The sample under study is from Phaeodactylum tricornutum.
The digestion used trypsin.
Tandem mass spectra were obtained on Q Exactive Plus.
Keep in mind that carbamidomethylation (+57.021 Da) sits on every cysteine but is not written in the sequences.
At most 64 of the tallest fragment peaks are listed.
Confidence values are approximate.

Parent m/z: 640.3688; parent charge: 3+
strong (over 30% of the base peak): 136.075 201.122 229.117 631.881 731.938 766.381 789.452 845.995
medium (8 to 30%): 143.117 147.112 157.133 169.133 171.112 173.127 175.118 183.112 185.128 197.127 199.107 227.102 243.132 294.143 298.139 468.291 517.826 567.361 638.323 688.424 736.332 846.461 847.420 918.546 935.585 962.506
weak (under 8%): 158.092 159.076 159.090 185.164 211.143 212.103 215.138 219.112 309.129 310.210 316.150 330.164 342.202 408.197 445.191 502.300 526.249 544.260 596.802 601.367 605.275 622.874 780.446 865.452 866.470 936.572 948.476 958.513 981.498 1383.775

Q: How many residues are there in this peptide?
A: It has 17 residues.

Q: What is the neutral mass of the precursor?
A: That works out to 1918.085 Da: (m/z − 1.00728) × 3.

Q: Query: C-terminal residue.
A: R (arginine).

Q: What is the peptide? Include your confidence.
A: DIIDSLEVVPTPVRPLR (prob. 0.99)

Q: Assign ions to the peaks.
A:
| m/z | ion |
|---|---|
| 158.092 | y1-NH3 |
| 169.133 | int. VP-CO |
| 171.112 | int. PT-CO |
| 175.118 | y1 |
| 197.127 | int. VP |
| 199.107 | int. PT |
| 201.122 | a2 |
| 211.143 | int. PL |
| 215.138 | int. LE-CO |
| 229.117 | b2 |
| 243.132 | int. LE |
| 298.139 | int. IDS-H2O |
| 316.150 | int. IDS |
| 330.164 | int. SLE |
| 342.202 | b3 |
| 445.191 | int. DSLE |
| 468.291 | y8^2 |
| 517.826 | y9^2 |
| 526.249 | b5-H2O |
| 544.260 | b5 |
| 567.361 | y10^2 |
| 622.874 | y11-H2O^2 |
| 631.881 | y11^2 |
| 688.424 | y12^2 |
| 731.938 | y13^2 |
| 780.446 | y14-H2O^2 |
| 789.452 | y14^2 |
| 845.995 | y15^2 |
| 918.546 | y8-NH3 |
| 935.585 | y8 |

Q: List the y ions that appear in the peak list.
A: y1, y8, y9, y10, y11, y12, y13, y14 and y15.